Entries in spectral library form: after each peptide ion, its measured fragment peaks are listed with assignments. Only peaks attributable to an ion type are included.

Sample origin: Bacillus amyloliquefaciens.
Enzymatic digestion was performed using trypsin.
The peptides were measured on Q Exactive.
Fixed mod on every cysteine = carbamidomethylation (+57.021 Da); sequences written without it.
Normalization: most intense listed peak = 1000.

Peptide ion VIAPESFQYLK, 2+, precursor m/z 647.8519
101.071 ... 29 imm Q
120.081 ... 83 imm F
129.103 ... 88 y1-H2O
130.086 ... 61 y1-NH3
136.076 ... 97 imm Y
141.102 ... 94 int. AP-CO
147.113 ... 114 y1
169.097 ... 58 int. AP
185.165 ... 1000 a2
199.107 ... 173 int. PE-CO
213.160 ... 707 b2
227.103 ... 178 int. PE
260.197 ... 64 y2
276.134 ... 29 int. FQ
284.196 ... 66 b3
292.128 ... 25 int. QY
296.122 ... 21 int. PES-H2O
298.140 ... 32 int. APE
314.134 ... 85 int. PES
363.165 ... 87 int. SFQ
423.260 ... 110 y3
461.204 ... 32 int. PESF
497.257 ... 30 y8-H2O^2+
497.750 ... 21 y8-NH3^2+
506.259 ... 306 y8^2+
526.230 ... 35 int. SFQY
534.287 ... 19 y4-NH3
551.319 ... 60 y4
589.264 ... 125 int. PESFQ
698.385 ... 69 y5
785.418 ... 348 y6
896.442 ... 61 y7-H2O
914.462 ... 240 y7
1011.514 ... 443 y8
1082.551 ... 297 y9
Estimated probability: 90%

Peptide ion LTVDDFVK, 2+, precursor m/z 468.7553
120.081 ... 997 imm F
129.103 ... 237 y1-H2O
130.087 ... 176 y1-NH3
147.113 ... 292 y1
173.128 ... 275 int. TV-CO
187.144 ... 1000 a2
197.129 ... 225 b2-H2O
201.123 ... 177 int. TV
215.140 ... 220 b2
246.181 ... 270 y2
330.129 ... 818 int. VDD
378.130 ... 216 int. DDF
393.247 ... 120 y3
477.200 ... 216 int. VDDF
508.277 ... 252 y4
623.302 ... 200 y5
722.367 ... 711 y6
823.416 ... 690 y7
Estimated probability: 99%

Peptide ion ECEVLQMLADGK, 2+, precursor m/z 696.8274
102.055 ... 501 a1
129.102 ... 180 y1-H2O
147.113 ... 78 y1
186.123 ... 48 y2-H2O
201.123 ... 75 int. EV-CO
204.134 ... 519 y2
229.117 ... 239 int. EV
242.150 ... 266 int. LQ
245.131 ... 53 int. ML
262.085 ... 150 a2
272.069 ... 984 b2-H2O
290.081 ... 478 b2
300.156 ... 52 int. LAD
319.161 ... 416 y3
341.217 ... 91 int. VLQ
373.190 ... 228 int. LQM
389.150 ... 94 int. CEV
390.198 ... 558 y4
401.112 ... 909 b3-H2O
419.123 ... 368 b3
500.184 ... 332 b4-H2O
503.280 ... 386 y5
634.322 ... 600 y6
744.371 ... 151 y7-H2O
745.354 ... 371 y7-NH3
762.380 ... 366 y7
875.462 ... 1000 y8
974.530 ... 274 y9
Estimated probability: 99%

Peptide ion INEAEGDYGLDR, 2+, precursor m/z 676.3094
136.075 ... 75 imm Y
175.119 ... 376 y1
211.107 ... 246 b2-NH3
216.097 ... 114 int. NE-CO
228.134 ... 538 b2
244.092 ... 473 int. NE
315.130 ... 218 int. NEA
340.150 ... 281 b3-NH3
357.176 ... 224 b3
460.250 ... 269 y4
623.318 ... 789 y5
738.335 ... 92 y6
795.363 ... 1000 y7
906.398 ... 79 y8-H2O
924.406 ... 972 y8
995.442 ... 946 y9
1106.463 ... 76 y10-H2O
1107.468 ... 98 y10-NH3
1124.492 ... 625 y10
1238.517 ... 245 y11
Estimated probability: 99%